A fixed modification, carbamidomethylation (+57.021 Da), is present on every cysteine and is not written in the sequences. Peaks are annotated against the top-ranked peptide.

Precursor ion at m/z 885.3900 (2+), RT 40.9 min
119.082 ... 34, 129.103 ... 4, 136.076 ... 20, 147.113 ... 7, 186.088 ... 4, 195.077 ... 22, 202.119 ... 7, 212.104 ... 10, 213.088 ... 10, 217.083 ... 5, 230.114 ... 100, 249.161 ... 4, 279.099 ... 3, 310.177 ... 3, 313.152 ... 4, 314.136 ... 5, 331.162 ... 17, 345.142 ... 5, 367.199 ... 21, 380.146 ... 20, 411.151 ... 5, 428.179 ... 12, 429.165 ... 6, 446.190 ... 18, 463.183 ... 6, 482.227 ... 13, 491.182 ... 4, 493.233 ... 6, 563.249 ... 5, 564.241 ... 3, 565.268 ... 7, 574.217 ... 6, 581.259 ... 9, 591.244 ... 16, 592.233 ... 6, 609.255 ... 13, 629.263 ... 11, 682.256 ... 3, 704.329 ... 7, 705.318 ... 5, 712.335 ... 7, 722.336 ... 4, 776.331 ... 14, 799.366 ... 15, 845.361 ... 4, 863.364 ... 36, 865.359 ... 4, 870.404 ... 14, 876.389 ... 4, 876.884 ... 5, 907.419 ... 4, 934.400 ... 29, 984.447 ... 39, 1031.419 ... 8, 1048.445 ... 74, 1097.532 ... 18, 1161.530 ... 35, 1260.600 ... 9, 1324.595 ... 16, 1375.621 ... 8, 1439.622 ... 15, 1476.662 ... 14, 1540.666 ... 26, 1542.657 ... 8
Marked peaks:
129.10 → y1-H2O
136.08 → immonium Y
147.11 → y1
186.09 → internal NA
202.12 → a2
212.10 → b2-H2O
213.09 → b2-NH3
217.08 → internal TD
230.11 → b2
279.10 → internal DY
310.18 → y2
313.15 → b3-H2O
314.14 → b3-NH3
331.16 → b3
345.14 → internal QTD
367.20 → y3
380.15 → internal TDY
428.18 → b4-H2O
429.17 → b4-NH3
446.19 → b4
482.23 → y4
493.23 → internal TDYI
565.27 → y5-CH4SO
581.26 → a5
591.24 → b5-H2O
592.23 → b5-NH3
609.26 → b5
629.26 → y5
704.33 → b6-H2O
705.32 → b6-NH3
712.34 → y6-CH4SO
722.34 → b6
776.33 → y6
799.37 → y7-CH4SO
845.36 → y7-H2O
863.36 → y7
870.40 → y8-CH4SO
876.39 → precursor-H2O²⁺
876.88 → precursor-NH3²⁺
907.42 → b8
934.40 → y8
984.45 → y9-CH4SO
1031.42 → y9-NH3
1048.45 → y9
1097.53 → y10-CH4SO
1161.53 → y10
1260.60 → y11-CH4SO
1324.60 → y11
1375.62 → y12-CH4SO
1439.62 → y12
1476.66 → y13-CH4SO
1540.67 → y13
Match: TQTDYINASFM[Oxidation]DGYK [0.99]
Modifications: oxidation on M11
Molecular formula: C77H112N18O28S
Monoisotopic mass: 1768.7614 Da
Bond coverage: 13 of 14
Organism: Homo sapiens
Precursor neutral mass: 1768.765 Da
Residues whose order the peaks leave open: T1-Q2

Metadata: This one is from Homo sapiens. Fragment ions were generated by HCD.